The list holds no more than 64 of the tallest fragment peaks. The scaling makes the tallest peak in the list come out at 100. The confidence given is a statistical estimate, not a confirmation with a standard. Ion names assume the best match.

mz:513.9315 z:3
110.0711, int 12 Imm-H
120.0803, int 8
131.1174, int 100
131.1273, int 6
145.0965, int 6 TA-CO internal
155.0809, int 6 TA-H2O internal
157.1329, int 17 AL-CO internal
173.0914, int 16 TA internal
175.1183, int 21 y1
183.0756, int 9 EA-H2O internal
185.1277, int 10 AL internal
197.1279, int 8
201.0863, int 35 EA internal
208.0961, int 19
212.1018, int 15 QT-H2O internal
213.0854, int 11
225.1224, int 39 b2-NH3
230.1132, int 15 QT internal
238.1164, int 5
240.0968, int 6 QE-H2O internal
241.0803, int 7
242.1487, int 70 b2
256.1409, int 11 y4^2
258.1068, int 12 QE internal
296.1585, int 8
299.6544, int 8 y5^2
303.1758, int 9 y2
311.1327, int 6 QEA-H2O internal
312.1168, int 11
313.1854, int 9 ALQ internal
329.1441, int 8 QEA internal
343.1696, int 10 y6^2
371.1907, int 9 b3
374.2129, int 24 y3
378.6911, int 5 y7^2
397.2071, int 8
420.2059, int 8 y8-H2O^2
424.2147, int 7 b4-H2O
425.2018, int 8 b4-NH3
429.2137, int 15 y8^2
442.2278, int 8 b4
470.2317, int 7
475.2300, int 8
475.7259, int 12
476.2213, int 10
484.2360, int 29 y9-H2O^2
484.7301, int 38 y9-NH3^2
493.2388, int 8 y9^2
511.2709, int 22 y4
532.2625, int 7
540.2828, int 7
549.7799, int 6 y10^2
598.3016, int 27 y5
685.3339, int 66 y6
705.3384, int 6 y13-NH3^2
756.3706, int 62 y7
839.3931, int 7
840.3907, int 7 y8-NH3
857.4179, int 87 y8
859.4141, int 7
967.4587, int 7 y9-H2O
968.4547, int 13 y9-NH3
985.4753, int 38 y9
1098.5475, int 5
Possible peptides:
1. LQEALQTASSHAQR, probability 0.99
Modifications: none
Elemental formula: C63H106N22O23
Error: -4.8 ppm
Bond coverage: 12 of 13
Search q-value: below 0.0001
Precursor neutral mass: 1538.773 Da
Order not fixed by the main ion series: L1-Q2

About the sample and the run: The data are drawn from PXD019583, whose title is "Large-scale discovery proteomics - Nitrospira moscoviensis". The origin of the sample is Nitrospira moscoviensis. The sample was digested using trypsin. These spectra were measured on Q Exactive.